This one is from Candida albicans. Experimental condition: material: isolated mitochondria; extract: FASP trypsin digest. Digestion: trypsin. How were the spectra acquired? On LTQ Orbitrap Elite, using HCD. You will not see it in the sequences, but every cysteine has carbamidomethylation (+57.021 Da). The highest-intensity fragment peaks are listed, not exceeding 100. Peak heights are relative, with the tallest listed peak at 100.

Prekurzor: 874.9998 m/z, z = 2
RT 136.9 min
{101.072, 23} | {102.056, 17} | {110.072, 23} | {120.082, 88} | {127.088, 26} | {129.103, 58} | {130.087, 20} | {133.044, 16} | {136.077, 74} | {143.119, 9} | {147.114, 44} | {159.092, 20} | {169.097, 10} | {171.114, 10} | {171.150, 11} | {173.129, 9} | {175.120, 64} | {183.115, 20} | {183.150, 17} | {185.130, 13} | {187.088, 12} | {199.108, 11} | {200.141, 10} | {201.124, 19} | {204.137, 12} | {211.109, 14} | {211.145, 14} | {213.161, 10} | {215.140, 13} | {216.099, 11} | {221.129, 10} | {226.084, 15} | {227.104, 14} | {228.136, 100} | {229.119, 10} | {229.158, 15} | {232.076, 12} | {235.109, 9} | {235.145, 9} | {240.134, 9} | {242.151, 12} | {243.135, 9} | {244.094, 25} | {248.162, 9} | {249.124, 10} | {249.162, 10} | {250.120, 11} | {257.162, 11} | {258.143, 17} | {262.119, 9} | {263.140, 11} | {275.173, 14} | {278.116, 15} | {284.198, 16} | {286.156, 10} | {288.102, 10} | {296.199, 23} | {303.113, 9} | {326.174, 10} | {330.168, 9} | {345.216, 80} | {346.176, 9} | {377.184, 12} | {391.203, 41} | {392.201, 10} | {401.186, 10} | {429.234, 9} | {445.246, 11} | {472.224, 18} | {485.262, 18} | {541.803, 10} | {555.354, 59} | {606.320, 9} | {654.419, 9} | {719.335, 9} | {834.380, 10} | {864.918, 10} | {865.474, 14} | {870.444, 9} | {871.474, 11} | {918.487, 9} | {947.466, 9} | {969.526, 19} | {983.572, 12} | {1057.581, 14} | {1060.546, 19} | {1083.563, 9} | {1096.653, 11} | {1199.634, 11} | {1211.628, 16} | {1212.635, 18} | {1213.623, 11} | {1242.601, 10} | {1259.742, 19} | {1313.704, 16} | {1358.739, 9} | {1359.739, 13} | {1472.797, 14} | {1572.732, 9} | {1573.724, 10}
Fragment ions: b2 = 228.136; y3 = 345.216; Imm-Y = 136.077; y5 = 555.354; y1-H2O = 129.103; y1 = 147.114; b3 = 391.203; y1-NH3 = 130.087; y11 = 1259.742; b2-NH3 = 211.109; internal-NYV = 377.184; y9 = 983.572; y10 = 1096.653; a2 = 200.141; y6 = 654.419; y2 = 248.162; internal-IDT = 330.168
ID: INYVYIDTLVPIPTK
Match probability: 0.99
Calculated mass: 1747.9760 Da; Mass error: +5.2 ppm; Matched intensity: 33%; Residues the ladder does not order: I1-N2, D7-L9, P11-I12